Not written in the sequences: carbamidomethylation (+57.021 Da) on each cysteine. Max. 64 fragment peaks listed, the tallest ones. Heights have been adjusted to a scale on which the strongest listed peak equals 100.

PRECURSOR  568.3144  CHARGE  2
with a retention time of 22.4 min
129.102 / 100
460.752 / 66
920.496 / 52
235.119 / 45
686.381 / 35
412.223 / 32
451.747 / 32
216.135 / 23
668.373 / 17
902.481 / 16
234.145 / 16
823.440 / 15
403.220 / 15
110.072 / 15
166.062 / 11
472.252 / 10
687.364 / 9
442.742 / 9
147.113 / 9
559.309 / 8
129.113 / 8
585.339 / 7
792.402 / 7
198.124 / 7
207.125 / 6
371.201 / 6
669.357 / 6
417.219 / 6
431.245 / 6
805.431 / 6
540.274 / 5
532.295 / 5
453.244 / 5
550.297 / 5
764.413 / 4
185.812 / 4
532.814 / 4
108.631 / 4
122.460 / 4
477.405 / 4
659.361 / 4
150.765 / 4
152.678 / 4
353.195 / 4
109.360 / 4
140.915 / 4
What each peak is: {"147.113": "y1", "234.145": "y2", "371.201": "y3", "472.252": "y4", "585.339": "y5", "686.381": "y6", "823.440": "y7", "412.223": "y7^2", "920.496": "y8", "460.752": "y8^2", "216.135": "b2", "902.481": "b8", "451.747": "b8^2", "129.102": "y1-H2O", "353.195": "y3-H2O", "668.373": "y6-H2O", "669.357": "y6-NH3", "805.431": "y7-H2O", "403.220": "y7-H2O^2", "198.124": "b2-H2O", "442.742": "b8-H2O^2", "559.309": "parent-H2O^2", "207.125": "internal PH-CO", "235.119": "internal PH", "453.244": "internal HTIT", "550.297": "internal PHTIT", "110.072": "Imm-H"}
Likeliest peptide: SKPHTITHSK
Probability: 99%
Close rivals: none
Elemental formula: C49H82N16O15
Backbone bonds with an ion: 8 of 9
Precursor neutral mass: 1134.614 Da
Specificity: one end was not made by the enzyme

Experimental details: Protease used: trypsin. The mass spectrometer used was Q Exactive, with HCD as the fragmentation method.